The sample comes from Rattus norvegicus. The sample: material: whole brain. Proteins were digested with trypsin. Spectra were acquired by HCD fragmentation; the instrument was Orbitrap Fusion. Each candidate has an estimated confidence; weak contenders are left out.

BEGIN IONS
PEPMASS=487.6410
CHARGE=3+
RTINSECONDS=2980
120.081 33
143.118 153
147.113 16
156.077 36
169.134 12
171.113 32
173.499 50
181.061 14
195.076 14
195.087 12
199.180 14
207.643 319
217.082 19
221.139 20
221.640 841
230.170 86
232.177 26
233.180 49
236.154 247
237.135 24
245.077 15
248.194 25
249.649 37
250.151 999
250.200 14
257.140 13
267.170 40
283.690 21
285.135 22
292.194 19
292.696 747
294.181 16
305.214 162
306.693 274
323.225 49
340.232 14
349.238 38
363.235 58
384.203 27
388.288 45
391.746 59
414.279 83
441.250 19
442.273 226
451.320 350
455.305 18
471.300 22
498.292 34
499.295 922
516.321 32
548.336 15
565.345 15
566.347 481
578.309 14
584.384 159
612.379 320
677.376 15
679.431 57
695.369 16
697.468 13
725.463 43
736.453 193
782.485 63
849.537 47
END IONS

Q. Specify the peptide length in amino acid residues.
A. Residue count: 8.

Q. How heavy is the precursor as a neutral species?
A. It comes to 1459.901 Da, via (m/z − 1.00728) × 3.

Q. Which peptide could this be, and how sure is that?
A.
- (tmtpro)-HGLLGIDK(tmtpro): 99%

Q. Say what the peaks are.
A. 143.118 internal GL-CO | 171.113 internal GL | 221.640 b1²⁺ | 250.151 b2²⁺ | 305.214 whole tag | 306.693 b3²⁺ | 363.235 b4²⁺ | 391.746 b5²⁺ | 414.279 a1 | 442.273 b1 | 451.320 y1 | 471.300 a2 | 499.295 b2 | 548.336 y2-H2O | 566.347 y2 | 584.384 a3 | 612.379 b3 | 679.431 y3 | 697.468 a4 | 725.463 b4 | 736.453 y4 | 782.485 b5 | 849.537 y5